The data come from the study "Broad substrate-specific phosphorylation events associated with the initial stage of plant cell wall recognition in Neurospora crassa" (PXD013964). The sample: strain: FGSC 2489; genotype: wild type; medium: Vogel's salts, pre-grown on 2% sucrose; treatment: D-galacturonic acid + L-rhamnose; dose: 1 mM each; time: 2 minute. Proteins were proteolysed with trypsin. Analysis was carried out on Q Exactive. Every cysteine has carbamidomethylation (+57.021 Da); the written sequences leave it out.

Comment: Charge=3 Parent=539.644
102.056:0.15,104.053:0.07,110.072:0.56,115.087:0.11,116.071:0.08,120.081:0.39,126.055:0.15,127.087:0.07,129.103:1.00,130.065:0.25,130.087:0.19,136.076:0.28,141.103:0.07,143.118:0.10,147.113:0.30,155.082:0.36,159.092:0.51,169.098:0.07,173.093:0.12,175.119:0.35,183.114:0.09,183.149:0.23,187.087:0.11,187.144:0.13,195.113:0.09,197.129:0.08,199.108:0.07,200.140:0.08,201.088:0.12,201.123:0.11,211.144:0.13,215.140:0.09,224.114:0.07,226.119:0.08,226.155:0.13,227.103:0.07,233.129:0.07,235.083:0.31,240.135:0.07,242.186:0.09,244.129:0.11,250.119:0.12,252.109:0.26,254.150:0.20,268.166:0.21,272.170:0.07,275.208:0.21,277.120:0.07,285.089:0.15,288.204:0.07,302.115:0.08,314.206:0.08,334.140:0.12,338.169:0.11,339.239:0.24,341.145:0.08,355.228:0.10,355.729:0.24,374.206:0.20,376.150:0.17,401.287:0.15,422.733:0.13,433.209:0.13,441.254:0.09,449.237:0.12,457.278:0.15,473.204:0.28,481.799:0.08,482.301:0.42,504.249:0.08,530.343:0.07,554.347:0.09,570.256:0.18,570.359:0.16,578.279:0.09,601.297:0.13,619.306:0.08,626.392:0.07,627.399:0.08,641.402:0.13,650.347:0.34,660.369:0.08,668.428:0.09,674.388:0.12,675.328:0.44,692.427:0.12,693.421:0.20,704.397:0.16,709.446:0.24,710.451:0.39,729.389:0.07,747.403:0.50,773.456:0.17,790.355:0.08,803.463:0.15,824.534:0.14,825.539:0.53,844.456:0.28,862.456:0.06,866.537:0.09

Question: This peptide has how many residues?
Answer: 14 amino acid residues.

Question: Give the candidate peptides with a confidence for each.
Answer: LKVFEGVPPPYDKK, probability 0.90

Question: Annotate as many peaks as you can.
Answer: immonium E at 102.06; immonium F at 120.08; y1-H2O at 129.10; y1-NH3 at 130.09; immonium Y at 136.08; y1 at 147.11; b2 at 242.19; y2 at 275.21; y6++ at 374.21; y7++ at 422.73; y5 at 650.35; b6 at 674.39; y6-H2O at 729.39; y6 at 747.40; b7 at 773.46; y7 at 844.46